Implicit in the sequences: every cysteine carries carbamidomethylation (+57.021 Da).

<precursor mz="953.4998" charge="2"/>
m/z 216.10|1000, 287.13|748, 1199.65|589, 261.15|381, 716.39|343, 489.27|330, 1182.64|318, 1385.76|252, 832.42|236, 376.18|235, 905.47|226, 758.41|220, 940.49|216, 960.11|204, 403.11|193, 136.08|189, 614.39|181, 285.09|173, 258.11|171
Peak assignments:
* 216.10 = b2
* 287.13 = b3
* 1199.65 = y11
* 261.15 = y3
* 716.39 = y7
* 489.27 = y5
* 1182.64 = y11-NH3
* 1385.76 = y13
* 376.18 = y4
* 758.41 = y14-NH3++
* 258.11 = internal QE
Interpretation: SQASFSVQELINLLDGGK
Confidence: 90%
PTMs: none; Error: +0.4 ppm; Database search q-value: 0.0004; From protein: Acyl-coenzyme A oxidase (NEMVEDRAFT_v1g170851, A7SI32); Location: 10-27; Taxon: Nematostella vectensis; Precursor neutral mass: 1904.985 Da; Order taken from the database: S1-Q2, S4-F5, S6-V7, Q8-I11, N12-L13, G16-K18

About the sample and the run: The sample comes from Nematostella vectensis. Enzyme: trypsin. MS instrument: Q Exactive. Fragments with a clear isotope pattern were recalculated as singly charged ions.